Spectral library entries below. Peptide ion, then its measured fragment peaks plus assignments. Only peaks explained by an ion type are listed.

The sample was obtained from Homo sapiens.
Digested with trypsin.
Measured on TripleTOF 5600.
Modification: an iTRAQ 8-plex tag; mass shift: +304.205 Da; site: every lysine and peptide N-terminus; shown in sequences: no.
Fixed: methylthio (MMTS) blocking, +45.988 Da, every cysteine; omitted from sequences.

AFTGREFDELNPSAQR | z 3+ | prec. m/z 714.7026
MZ:175.118 int:81 label:y1
MZ:374.211 int:15 label:y3
MZ:376.255 int:100 label:b1
MZ:523.321 int:18 label:b2
MZ:541.268 int:18 label:y5-17
MZ:558.297 int:65 label:y5
MZ:614.813 int:30 label:b8^2
MZ:820.446 int:18 label:b5-17
MZ:914.470 int:68 label:y8
MZ:949.518 int:18 label:b6-17
MZ:1176.562 int:18 label:y10
MZ:1305.611 int:16 label:y11
MZ:1357.655 int:15 label:b9
Certainty: 99%

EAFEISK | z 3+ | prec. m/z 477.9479
MZ:191.118 int:5 label:int(AF-28)
MZ:201.124 int:3 label:int(IS)
MZ:219.113 int:3 label:int(AF)
MZ:305.209 int:14 label:cleaved tag
MZ:406.260 int:4 label:a1
MZ:434.254 int:92 label:b1
MZ:451.316 int:49 label:y1
MZ:487.282 int:4 label:b2-18
MZ:505.291 int:87 label:b2
MZ:520.337 int:3 label:y2-18
MZ:538.348 int:85 label:y2
MZ:624.363 int:16 label:a3
MZ:634.355 int:3 label:b3-18
MZ:651.435 int:17 label:y3
MZ:652.360 int:40 label:b3
MZ:753.403 int:8 label:a4
MZ:781.394 int:100 label:b4
Certainty: 99%